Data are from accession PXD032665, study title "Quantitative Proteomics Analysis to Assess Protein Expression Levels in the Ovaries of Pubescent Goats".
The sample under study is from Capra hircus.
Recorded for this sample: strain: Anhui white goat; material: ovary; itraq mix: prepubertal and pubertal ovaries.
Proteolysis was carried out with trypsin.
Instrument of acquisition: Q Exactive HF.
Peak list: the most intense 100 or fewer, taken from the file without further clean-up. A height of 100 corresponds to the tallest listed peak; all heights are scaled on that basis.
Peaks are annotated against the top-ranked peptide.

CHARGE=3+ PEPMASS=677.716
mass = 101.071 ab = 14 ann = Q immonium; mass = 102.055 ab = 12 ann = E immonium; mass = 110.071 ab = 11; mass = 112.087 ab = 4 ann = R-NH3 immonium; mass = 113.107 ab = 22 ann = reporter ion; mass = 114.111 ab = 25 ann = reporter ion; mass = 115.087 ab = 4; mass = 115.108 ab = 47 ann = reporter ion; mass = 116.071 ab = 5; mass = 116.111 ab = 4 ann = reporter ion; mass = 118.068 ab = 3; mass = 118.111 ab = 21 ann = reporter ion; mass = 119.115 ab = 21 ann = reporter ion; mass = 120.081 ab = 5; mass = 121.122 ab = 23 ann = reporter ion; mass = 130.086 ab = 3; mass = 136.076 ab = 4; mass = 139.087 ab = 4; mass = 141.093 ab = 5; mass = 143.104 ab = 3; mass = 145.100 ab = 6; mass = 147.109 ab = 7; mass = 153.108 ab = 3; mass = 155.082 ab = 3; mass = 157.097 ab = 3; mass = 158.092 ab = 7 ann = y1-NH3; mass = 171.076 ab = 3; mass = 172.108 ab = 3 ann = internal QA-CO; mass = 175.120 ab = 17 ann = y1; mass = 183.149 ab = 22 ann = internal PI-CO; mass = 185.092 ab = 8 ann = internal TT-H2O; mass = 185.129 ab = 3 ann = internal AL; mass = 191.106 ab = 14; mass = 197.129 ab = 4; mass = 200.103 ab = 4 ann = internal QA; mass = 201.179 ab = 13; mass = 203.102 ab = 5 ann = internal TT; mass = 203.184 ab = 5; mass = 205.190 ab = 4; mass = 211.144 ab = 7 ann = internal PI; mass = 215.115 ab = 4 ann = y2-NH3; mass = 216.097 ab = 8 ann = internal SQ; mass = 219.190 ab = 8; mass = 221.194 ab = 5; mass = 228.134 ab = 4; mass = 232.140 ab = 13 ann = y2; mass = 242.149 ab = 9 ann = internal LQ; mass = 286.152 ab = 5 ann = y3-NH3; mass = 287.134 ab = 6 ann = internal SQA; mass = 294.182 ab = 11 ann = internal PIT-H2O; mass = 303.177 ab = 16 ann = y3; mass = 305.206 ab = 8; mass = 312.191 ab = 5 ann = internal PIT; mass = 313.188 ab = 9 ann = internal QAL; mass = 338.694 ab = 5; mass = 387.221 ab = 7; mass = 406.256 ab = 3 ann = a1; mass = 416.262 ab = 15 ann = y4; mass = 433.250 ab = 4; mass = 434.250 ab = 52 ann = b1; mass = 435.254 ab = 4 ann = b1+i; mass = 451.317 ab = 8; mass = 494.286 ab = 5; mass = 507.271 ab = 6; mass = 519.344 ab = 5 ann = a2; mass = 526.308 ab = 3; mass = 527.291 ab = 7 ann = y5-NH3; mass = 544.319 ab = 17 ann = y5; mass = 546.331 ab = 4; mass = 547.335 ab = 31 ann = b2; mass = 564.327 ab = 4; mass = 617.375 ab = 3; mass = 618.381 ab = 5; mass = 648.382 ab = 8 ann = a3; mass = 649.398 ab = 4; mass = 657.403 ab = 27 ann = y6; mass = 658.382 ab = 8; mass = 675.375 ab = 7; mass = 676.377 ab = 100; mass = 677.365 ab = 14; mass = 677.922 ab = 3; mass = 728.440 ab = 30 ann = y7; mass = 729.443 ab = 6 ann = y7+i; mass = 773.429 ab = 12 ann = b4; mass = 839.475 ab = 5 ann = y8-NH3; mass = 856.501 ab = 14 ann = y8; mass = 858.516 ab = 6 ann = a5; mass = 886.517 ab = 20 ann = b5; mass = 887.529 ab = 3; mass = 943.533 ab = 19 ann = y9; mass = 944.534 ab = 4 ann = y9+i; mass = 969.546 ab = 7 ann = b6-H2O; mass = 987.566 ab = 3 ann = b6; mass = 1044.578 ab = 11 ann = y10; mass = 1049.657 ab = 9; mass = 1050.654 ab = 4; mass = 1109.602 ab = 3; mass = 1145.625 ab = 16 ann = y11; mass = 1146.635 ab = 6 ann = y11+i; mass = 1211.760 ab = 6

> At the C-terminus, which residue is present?
That is arginine (R).

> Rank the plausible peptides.
[+304.2054]-EIEPITTSQALQIAGR, probability 0.99

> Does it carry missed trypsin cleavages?
No missed cleavages.

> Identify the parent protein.
ATP-dependent RNA helicase SUPV3L1, mitochondrial (SUPV3L1, A0A452DKW9), residues 456 to 471 (shared; other genes: 3).

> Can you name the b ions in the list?
b1, b2, b4, b5 and b6.